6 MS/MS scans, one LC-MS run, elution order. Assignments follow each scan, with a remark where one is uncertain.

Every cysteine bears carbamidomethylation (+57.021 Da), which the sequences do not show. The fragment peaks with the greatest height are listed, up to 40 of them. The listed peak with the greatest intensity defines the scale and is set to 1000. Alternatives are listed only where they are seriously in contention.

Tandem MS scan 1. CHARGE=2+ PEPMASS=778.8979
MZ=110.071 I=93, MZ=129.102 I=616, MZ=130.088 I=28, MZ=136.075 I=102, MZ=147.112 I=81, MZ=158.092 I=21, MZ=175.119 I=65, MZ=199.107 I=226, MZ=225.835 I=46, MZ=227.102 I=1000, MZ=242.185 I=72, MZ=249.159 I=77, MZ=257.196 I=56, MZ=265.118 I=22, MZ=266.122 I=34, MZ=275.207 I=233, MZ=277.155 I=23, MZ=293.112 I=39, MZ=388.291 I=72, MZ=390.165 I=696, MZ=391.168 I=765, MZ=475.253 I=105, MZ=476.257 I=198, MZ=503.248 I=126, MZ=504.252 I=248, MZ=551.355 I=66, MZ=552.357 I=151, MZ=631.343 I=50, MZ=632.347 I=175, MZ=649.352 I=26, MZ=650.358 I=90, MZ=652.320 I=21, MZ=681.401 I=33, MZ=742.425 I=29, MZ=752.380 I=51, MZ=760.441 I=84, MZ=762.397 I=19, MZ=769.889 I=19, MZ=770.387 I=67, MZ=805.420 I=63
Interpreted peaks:
175.12 y(1) +R
805.42 y(7)
752.38 b(6)
158.09 y(1)-NH3
769.89 precursor-H2O²⁺
770.39 precursor-NH3²⁺
110.07 imm H
Candidate sequences:
* KRNTHDSEMLGLR [0.60]

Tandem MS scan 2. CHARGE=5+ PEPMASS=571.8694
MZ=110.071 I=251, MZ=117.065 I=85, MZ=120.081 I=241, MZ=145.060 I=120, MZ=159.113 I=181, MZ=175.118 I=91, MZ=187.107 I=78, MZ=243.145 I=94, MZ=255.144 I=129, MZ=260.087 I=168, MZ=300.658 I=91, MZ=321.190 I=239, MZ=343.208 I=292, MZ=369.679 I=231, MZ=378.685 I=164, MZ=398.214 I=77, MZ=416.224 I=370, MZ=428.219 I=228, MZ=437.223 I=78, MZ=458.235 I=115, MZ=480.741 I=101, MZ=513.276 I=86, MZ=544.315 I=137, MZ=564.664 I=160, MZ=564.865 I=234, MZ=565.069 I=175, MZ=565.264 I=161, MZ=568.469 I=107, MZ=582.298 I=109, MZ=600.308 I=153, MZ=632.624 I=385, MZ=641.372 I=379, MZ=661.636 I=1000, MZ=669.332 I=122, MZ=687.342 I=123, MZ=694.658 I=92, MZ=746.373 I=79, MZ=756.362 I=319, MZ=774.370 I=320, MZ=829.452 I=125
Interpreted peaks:
544.32 y(5)
641.37 y(6) +P
321.19 y(6)²⁺
829.45 y(8) +ST
632.62 y(18)³⁺
661.64 y(19)³⁺ +S
694.66 y(20)³⁺ +V
416.22 b(4)
513.28 b(5) +P
600.31 b(6) +S
300.66 b(6)²⁺
687.34 b(7) +S
774.37 b(8) +S
437.22 b(9)²⁺ +V
480.74 b(10)²⁺ +S
398.21 b(4)-H2O
582.30 b(6)-H2O
669.33 b(7)-H2O
756.36 b(8)-H2O
378.69 b(8)-H2O²⁺
428.22 b(9)-H2O²⁺
746.37 a(8)
568.47 precursor-NH3⁵⁺
117.07 int(SG-CO)
145.06 int(SG)
159.11 int(SV-CO)
187.11 int(SV)
260.09 int(SGD)
110.07 imm H
120.08 imm F
Candidate sequences:
* RATSPSSSVSGDFDDGHHSVSTPGPSRK [0.90]
Elemental formula: C117H183N39O45
Monoisotopic mass: 2854.3230 Da
Cleavages seen: 10 of 27
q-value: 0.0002

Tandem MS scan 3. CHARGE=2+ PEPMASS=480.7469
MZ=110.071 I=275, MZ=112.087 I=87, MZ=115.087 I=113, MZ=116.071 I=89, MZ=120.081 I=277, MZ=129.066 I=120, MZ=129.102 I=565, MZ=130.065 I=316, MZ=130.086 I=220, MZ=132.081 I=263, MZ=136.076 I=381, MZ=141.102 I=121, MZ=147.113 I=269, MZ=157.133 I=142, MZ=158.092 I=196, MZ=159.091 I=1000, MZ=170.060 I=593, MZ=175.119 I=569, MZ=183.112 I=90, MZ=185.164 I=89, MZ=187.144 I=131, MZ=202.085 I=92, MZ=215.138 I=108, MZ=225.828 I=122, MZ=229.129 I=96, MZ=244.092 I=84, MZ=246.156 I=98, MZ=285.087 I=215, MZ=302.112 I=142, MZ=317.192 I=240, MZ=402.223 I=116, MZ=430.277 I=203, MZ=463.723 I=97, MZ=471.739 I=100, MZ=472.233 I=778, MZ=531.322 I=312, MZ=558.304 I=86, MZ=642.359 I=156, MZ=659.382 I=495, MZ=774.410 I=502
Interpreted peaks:
175.12 y(1) +R
246.16 y(2) +A
317.19 y(3) +A
430.28 y(4) +L
531.32 y(5) +T
659.38 y(6) +Q
774.41 y(7) +D
302.11 b(2) +WD
158.09 y(1)-NH3
229.13 y(2)-NH3
642.36 y(6)-NH3
471.74 precursor-H2O²⁺
472.23 precursor-NH3²⁺
187.14 int(TL-CO)
215.14 int(TL)
244.09 int(DQ)
112.09 imm R-NH3
159.09 imm W
Candidate sequences:
* WDQTLAAR [0.99]
Elemental formula: C42H65N13O13
Monoisotopic mass: 959.4825 Da
Cleavages seen: 7 of 7
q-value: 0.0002

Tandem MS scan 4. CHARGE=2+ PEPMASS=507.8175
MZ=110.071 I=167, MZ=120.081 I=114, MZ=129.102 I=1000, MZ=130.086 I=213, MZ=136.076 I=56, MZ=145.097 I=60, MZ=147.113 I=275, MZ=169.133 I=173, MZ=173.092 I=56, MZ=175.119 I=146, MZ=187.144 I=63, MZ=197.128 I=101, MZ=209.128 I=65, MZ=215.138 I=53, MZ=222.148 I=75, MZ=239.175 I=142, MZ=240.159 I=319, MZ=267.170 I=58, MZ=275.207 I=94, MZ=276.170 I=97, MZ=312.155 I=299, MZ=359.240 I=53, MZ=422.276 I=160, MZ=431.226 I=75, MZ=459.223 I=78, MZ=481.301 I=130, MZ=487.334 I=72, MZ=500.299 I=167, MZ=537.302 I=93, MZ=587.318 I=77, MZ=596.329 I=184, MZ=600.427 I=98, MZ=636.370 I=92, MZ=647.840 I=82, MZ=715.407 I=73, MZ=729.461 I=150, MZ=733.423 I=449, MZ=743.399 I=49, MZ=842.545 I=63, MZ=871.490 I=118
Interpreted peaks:
175.12 y(1) +R
359.24 y(3) +AL
487.33 y(4) +K
729.46 y(6) +EL
842.55 y(7) +I
173.09 b(2) +AT
145.10 a(2)
Candidate sequences:
* ATIELKALR [0.90]
Elemental formula: C45H83N13O13
Monoisotopic mass: 1013.6233 Da
Cleavages seen: 5 of 8
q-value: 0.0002

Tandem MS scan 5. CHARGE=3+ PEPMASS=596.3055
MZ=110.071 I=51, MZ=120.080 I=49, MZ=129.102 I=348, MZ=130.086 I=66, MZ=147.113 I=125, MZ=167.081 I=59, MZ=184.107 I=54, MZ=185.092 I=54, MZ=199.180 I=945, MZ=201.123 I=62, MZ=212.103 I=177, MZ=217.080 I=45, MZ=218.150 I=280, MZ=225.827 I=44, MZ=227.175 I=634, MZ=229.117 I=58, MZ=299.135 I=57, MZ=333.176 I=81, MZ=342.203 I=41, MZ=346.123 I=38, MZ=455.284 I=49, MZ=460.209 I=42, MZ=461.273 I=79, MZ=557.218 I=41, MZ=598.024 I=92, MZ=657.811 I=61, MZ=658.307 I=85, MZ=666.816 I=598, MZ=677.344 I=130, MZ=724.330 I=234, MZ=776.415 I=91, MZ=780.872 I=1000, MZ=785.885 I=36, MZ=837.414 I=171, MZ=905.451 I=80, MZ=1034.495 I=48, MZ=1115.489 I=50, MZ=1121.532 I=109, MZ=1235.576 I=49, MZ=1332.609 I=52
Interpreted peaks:
147.11 y(1) +K
218.15 y(2) +A
333.18 y(3) +D
461.27 y(4) +K
677.34 y(6) +SE
776.42 y(7) +V
905.45 y(8) +E
1034.50 y(9) +E
1121.53 y(10) +S
1235.58 y(11) +N
1332.61 y(12) +P
666.82 y(12)²⁺
724.33 y(13)²⁺ +D
780.87 y(14)²⁺ +L
837.41 y(15)²⁺ +L
227.18 b(2) +IL
455.28 b(4) +LD
129.10 y(1)-H2O
130.09 y(1)-NH3
201.12 y(2)-NH3
657.81 y(12)-H2O²⁺
658.31 y(12)-NH3²⁺
199.18 a(2)
184.11 int(PN-CO)
212.10 int(PN)
217.08 int(SE)
229.12 int(LD)
299.14 int(PNS)
342.20 int(LLD)
346.12 int(SEE)
557.22 int(PNSEE)
Candidate sequences:
* ILLDPNSEEVSEKDAK [0.99]
Elemental formula: C76H127N19O30
Monoisotopic mass: 1785.8996 Da
Cleavages seen: 14 of 15
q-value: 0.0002

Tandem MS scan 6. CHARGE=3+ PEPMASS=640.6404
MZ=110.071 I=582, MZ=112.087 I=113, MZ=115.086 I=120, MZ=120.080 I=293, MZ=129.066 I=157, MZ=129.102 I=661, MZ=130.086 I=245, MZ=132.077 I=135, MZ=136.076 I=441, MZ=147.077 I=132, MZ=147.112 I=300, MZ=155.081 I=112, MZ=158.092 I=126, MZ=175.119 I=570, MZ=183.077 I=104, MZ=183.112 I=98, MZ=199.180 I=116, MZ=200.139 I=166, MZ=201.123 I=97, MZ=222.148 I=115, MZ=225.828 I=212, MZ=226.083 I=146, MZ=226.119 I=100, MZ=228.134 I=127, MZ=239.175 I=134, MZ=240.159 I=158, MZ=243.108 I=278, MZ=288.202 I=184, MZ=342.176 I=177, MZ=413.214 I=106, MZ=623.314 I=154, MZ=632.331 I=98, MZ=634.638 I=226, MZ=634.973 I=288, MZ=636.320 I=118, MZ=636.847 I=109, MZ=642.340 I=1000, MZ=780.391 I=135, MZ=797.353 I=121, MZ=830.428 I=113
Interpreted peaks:
175.12 y(1) +R
288.20 y(2) +L
243.11 b(2) +QN
158.09 y(1)-NH3
226.08 b(2)-NH3
797.35 b(7)-H2O
634.64 precursor-H2O³⁺
634.97 precursor-NH3³⁺
112.09 imm R-NH3
Candidate sequences:
* QNSEQIDMQDIKSDLR [0.60]

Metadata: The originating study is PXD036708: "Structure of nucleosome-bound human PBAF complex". Species: Homo sapiens. Sample details: strain: Expi293F; material: purified recombinant PBAF complex bound to acetylated nucleosome; treatment: DSS cross-linking with ADP-BeF3. The sample was digested using trypsin. Tandem mass spectra were obtained on Q Exactive by means of HCD fragmentation.